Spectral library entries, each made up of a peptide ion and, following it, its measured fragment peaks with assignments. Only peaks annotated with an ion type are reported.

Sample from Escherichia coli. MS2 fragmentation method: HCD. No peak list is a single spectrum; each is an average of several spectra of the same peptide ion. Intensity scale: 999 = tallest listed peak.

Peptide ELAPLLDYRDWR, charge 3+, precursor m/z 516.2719
136.076 65 immonium Y
141.103 51 int. AP-CO
169.098 50 int. AP
175.120 144 y_1
183.150 274 int. PL-CO
201.124 75 int. LD-CO
211.145 177 int. PL
215.140 370 a_2
225.124 71 b_2-H2O
229.118 30 int. LD
243.135 119 b_2
324.230 31 int. PLL
344.174 31 y_2-NH3
361.199 999 y_2
398.199 502 y_5 2+
411.885 122 y_9 3+
439.255 107 int. PLLD
455.713 41 y_6 2+
512.255 144 y_7 2+
568.798 191 y_8 2+
615.299 33 y_4-NH3
617.323 385 y_9 2+
652.843 170 y_10 2+
893.388 30 y_6-NH3
1006.478 38 y_7-NH3
Probability correct: 99%

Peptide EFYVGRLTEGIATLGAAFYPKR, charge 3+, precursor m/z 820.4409
175.119 77 y_1
249.124 215 a_2
263.140 207 int. YV
277.118 258 b_2
383.237 54 y_3-NH3
400.266 270 y_3
563.328 208 y_4
710.396 192 y_5
781.436 302 y_6
852.469 109 y_7
909.493 999 y_8
1022.569 206 y_9
1123.633 128 y_10
1152.558 242 b_10
1194.648 70 y_11
1265.647 72 b_11
1336.701 80 b_12
Probability correct: 99%

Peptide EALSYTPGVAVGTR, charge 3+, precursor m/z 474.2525
102.055 189 a_1
136.076 693 immonium Y
173.093 231 a_2
175.120 428 y_1
201.088 198 b_2
333.189 770 y_3
378.723 315 y_8 2+
383.192 174 b_4-H2O
432.259 574 y_4
503.295 999 y_5
602.366 201 y_6
659.386 456 y_7
756.440 450 y_8
Probability correct: 99%

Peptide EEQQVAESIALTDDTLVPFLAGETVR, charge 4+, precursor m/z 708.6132
197.128 52 int. VP
201.087 142 int. AE
217.134 166 int. PF-CO
228.134 42 int. QV
245.128 167 int. PF
257.124 40 int. QQ
358.212 75 y_3-NH3
369.139 71 b_3-H2O
375.235 37 y_3
495.274 247 y_9 2+
497.198 96 b_4-H2O
515.208 55 b_4
561.299 267 y_5
596.267 152 b_5-H2O
614.276 129 b_5
615.288 38 b_5 13C
632.336 329 y_6
685.312 72 b_6
745.420 266 y_7
814.354 62 b_7
883.376 108 b_8-H2O
892.489 134 y_8
901.387 95 b_8
989.540 999 y_9
996.464 40 b_9-H2O
1071.580 68 y_10-NH3
1085.508 61 b_10
1088.609 95 y_10
Probability correct: 99%